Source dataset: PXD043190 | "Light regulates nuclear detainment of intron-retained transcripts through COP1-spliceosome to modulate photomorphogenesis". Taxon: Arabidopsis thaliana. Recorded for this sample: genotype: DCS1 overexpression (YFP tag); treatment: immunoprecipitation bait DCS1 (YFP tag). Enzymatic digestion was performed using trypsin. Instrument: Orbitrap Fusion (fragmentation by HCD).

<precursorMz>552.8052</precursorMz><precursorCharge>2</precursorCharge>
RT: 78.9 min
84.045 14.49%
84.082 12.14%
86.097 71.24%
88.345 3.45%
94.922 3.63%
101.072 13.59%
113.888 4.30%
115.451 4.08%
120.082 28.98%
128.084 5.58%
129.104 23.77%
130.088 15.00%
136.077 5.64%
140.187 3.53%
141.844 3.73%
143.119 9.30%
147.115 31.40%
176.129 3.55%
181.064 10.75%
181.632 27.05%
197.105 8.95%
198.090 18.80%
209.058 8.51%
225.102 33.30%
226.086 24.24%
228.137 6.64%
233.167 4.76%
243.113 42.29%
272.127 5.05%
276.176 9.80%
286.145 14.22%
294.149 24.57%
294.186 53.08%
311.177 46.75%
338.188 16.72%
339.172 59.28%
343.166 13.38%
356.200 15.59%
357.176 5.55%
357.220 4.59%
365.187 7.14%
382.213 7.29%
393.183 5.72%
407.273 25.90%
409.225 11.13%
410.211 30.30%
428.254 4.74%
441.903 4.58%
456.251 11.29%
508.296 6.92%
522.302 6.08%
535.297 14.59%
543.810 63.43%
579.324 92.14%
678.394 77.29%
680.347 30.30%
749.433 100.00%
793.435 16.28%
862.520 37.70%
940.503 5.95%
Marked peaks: imm. Q-17 84.05 | imm. K-17 84.08 | imm. L/I 86.10 | a1 101.07 | imm. F 120.08 | y1-18 129.10 | y1-17 130.09 | y1 147.12 | b2-18 225.10 | b2-17 226.09 | int(NI) 228.14 | b2 243.11 | int(VGD) 272.13 | y2-18 276.18 | int(GDI) 286.15 | y2 294.19 | b3-18 338.19 | b3-17 339.17 | int(AVGD) 343.17 | b3 356.20 | y3 407.27 | b4-18 409.23 | b4-17 410.21 | b5-18 508.30 | y4 522.30 | precursor-18^2 543.81 | y5 579.32 | y6 678.39 | b7-18 680.35 | y7 749.43 | b8-18 793.44 | y8 862.52 | b9-18 940.50
Leading candidate: QNIAVGDIFK
Certainty: secure, 99%
Alternative assignments: none
Formula: C50H81N13O15 | Calculated mass: 1103.5975 Da | Error: -1.5 ppm | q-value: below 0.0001